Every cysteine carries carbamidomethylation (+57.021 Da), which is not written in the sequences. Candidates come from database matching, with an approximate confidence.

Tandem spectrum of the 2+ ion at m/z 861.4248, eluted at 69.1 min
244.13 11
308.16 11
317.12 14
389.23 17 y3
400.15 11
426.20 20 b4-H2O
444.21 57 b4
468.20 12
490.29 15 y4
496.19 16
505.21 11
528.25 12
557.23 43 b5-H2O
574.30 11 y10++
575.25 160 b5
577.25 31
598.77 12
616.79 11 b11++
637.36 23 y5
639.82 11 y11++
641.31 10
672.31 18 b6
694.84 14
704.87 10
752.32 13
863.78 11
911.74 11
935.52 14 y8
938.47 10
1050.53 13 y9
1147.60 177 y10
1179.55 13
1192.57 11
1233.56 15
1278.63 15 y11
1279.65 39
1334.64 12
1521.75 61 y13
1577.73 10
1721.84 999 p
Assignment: AEDKMPDLNAFTIEK (confidence 99%)
Formula: C75H120N18O26S | Theoretical neutral mass: 1720.8342 Da | Precursor error: +0.5 ppm | Matched intensity: 84% | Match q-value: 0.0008 | Species: Flavobacterium johnsoniae | Specificity: one end was not made by the enzyme | Order not shown by the fragments: A1-E2, D3-K4, L8-A10, I13-K15

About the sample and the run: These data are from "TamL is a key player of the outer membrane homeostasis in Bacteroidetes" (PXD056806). Sample origin: Flavobacterium johnsoniae. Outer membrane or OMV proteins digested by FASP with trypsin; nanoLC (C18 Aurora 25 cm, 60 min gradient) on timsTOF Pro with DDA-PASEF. Sample details: medium: CYE medium. Protein cleavage by trypsin. Which instrument? timsTOF Pro.